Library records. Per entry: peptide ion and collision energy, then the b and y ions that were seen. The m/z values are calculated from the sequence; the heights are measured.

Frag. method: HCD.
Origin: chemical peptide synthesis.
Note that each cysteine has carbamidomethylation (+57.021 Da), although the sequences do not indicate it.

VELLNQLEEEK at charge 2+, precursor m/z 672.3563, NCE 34
147.113 / 14 y1
229.118 / 100 b2
276.155 / 7 y2
342.202 / 22 b3
405.198 / 7 y3
534.241 / 17 y4
558.301 / 1 y9^2
647.325 / 13 y5
775.383 / 10 y6
889.426 / 46 y7
1002.510 / 33 y8
1115.594 / 38 y9
1244.637 / 6 y10

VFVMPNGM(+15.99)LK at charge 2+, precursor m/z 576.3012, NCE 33
147.113 / 8 y1
247.144 / 100 b2
260.197 / 4 y2
338.178 / 14 y6^2
346.213 / 25 b3
403.699 / 2 y7^2
407.232 / 2 y3
464.254 / 6 y4
578.297 / 5 y5
675.349 / 81 y6
806.390 / 26 y7
905.458 / 29 y8
1052.527 / 3 y9

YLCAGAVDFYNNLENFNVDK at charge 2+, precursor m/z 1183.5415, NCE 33
147.113 / 41 y1
262.140 / 61 y2
277.155 / 89 b2
361.208 / 31 y3
437.185 / 83 b3
475.251 / 76 y4
622.320 / 50 y5
636.281 / 31 b6
736.362 / 100 y6
850.376 / 9 b8
865.405 / 59 y7
978.489 / 34 y8
1092.532 / 26 y9
1206.575 / 55 y10
1369.638 / 37 y11
1516.707 / 22 y12
1631.734 / 26 y13